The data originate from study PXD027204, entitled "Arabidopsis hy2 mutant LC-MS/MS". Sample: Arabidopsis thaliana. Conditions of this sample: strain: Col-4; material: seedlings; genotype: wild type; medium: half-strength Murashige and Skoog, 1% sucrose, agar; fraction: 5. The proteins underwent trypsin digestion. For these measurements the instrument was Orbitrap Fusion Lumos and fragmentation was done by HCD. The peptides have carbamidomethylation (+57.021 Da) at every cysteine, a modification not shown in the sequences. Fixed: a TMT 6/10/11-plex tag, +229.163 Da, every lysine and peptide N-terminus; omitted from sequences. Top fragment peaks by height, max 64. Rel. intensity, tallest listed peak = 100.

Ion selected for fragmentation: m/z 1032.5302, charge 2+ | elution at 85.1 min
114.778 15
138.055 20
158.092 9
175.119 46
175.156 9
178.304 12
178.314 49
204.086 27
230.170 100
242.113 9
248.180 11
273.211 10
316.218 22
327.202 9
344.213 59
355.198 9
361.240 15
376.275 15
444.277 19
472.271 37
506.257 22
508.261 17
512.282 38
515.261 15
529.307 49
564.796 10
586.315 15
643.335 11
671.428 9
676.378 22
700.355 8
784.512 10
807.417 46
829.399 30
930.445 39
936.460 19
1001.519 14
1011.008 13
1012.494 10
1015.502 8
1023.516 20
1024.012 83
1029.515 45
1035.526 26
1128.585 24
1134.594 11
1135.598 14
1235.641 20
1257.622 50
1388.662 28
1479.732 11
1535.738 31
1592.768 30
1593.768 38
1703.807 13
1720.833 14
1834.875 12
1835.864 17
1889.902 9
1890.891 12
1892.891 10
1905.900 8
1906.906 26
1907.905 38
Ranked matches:
1. NQGGGGETVVEMFPSGLR 90%
Modifications: only the fixed ones; Calculated mass: 2063.0309 Da; Precursor error: +7.2 ppm; Cleavages seen: 13 of 17; Source protein: Two-component response regulator ARR1 (ARR1, Q940D0); Position in protein: 21-38; Observed mass: 2063.046 Da; Order taken from the database: P14-L17
Fragment ions:
* 175.119 = y1+
* 529.307 = y5+
* 676.378 = y6+
* 807.417 = y7+
* 936.460 = y8+
* 1035.526 = y9+
* 1134.594 = y10+
* 1235.641 = y11+
* 1592.768 = y16+
* 1720.833 = y17+
* 344.213 = b1+
* 472.271 = b2+
* 586.315 = b4+
* 643.335 = b5+
* 700.355 = b6+
* 829.399 = b7+
* 930.445 = b8+
* 1029.515 = b9+
* 1128.585 = b10+
* 1257.622 = b11+
* 1388.662 = b12+
* 1535.738 = b13+
* 158.092 = y1-NH3+
* 512.282 = y5-NH3+
* 1703.807 = y17-NH3+
* 1012.494 = b9-NH3+
* 316.218 = a1+
* 444.277 = a2+
* 1001.519 = a9+
* 1023.516 = precursor-H2O++
* 1024.012 = precursor-NH3++
* 242.113 = int(PSG)
* 355.198 = int(PSGL)
* 230.170 = whole tag
* 1135.598 = y10+ 13C
* 1593.768 = y16+ 13C